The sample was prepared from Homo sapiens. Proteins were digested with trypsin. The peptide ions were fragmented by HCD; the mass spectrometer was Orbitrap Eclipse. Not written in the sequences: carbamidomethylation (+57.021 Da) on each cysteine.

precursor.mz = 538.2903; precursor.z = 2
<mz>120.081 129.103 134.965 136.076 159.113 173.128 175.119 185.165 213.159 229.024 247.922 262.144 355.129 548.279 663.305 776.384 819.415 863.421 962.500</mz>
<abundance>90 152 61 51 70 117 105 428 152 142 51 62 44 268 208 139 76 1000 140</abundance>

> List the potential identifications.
{"IVSLDSANTR": "near certain"}

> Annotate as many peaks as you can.
175.12	y1
185.17	a2
213.16	b2
548.28	y5
663.31	y6
776.38	y7
863.42	y8
962.50	y9

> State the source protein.
Ras GTPase-activating protein nGAP (RASAL2, Q9UJF2), residues 1089 to 1098.

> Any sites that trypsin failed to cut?
Zero.

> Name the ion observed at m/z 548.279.
Ion: y5. m/z: 548.279. Corresponds to the last 5 residues (SANTR), charge 1+.